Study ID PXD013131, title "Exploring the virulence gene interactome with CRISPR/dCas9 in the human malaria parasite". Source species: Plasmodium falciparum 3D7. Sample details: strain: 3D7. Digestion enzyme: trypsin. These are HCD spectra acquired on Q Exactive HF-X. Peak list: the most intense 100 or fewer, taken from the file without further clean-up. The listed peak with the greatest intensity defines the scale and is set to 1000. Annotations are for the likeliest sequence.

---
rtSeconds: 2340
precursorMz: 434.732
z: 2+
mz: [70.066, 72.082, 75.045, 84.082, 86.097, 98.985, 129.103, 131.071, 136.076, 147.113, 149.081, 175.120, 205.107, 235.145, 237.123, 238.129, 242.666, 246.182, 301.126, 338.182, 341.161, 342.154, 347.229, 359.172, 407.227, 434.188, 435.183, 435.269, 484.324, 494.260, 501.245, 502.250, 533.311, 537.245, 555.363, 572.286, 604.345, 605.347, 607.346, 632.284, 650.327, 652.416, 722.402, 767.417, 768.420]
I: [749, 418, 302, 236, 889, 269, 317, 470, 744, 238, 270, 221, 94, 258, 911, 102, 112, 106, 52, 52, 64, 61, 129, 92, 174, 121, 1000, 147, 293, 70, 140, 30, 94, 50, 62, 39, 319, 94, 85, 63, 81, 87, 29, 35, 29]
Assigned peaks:
237.123,a2
136.076,Imm-Y
72.082,Imm-V
604.345,y5
129.103,y1-H2O
147.113,y1
84.082,Imm-K-NH3
347.229,y3
246.182,y2
238.129,a2 13C
605.347,y5 13C
533.311,y4
359.172,int(AWT)
341.161,int(AWT-H2O)
767.417,y6
768.420,y6 13C
Peptide call: TYAWTVK
Confidence: 99%
Next best: -
Calculated mass: 867.4491 Da
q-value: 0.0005
Source protein: Prodrug activation and resistance esterase (PF3D7_0709700, Q8IBZ2)
Location: 41-47
Protein's organism: Plasmodium falciparum
Neutral mass: 867.449 Da